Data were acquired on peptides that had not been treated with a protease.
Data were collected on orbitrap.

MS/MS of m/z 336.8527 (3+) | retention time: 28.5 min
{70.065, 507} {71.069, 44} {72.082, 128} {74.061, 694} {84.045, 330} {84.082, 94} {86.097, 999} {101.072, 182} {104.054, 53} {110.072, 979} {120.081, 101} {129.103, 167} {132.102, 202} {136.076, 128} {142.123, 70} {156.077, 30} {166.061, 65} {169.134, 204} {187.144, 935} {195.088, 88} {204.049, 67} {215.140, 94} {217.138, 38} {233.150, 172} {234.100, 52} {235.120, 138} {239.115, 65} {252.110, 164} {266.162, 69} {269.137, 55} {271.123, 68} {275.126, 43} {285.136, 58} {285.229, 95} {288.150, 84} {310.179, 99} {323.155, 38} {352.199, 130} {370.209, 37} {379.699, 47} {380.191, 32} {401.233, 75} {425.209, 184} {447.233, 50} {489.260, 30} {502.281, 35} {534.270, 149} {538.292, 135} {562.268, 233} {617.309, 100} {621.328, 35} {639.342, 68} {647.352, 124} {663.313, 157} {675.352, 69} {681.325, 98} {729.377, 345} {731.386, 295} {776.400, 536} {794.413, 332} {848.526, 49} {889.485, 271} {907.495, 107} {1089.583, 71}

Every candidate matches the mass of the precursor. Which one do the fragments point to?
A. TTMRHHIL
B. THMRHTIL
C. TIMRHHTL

C, that is, TIMRHHTL.

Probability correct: 0.99
Fragment annotation: 74.061 -> a1; 86.097 -> Imm-L/I; 104.054 -> Imm-M; 110.072 -> Imm-H; 132.102 -> y1; 187.144 -> a2; 215.140 -> b2; 233.150 -> y2; 239.115 -> internal HT; 275.126 -> internal HH; 288.150 -> internal MR; 352.199 -> y3-H2O; 370.209 -> y3; 379.699 -> b6-H2O++; 380.191 -> b6-NH3++; 401.233 -> internal IMR; 425.209 -> internal MRH; 489.260 -> y4-H2O; 502.281 -> b4; 538.292 -> internal IMRH; 562.268 -> internal MRHH; 621.328 -> b5-H2O; 639.342 -> b5; 776.400 -> b6; 794.413 -> y6; 889.485 -> y7-H2O; 907.495 -> y7